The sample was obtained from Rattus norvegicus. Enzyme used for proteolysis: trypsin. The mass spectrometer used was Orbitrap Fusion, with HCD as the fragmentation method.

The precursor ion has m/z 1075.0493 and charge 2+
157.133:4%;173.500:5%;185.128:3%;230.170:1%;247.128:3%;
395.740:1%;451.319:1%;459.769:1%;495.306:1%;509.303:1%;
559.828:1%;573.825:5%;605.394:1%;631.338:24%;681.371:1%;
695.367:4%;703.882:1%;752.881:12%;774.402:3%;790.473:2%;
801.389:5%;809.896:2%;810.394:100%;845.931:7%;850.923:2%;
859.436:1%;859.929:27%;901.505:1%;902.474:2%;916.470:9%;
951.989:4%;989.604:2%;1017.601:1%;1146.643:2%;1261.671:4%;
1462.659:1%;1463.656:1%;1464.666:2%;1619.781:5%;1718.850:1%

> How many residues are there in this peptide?
16 residues in total.

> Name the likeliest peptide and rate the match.
1) [TMTpro]-SRLEQVEDQDDVIALD | 99%

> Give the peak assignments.
247.13 y2+, 790.47 b4+, 1017.60 b6+, 1146.64 b7+, 1261.67 b8+, 631.34 b8++, 695.37 b9++, 752.88 b10++, 1619.78 b11+, 810.39 b11++, 1718.85 b12+, 859.93 b12++, 916.47 b13++, 951.99 b14++, 901.51 b5-NH3+, 801.39 b11-H2O++, 850.92 b12-H2O++, 989.60 a6+, 157.13 int IA-CO, 185.13 int IA

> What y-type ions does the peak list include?
y2.

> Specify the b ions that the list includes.
b4, b6, b7, b8, b9, b10, b11, b12, b13 and b14.

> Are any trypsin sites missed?
Yes, 1: after R2.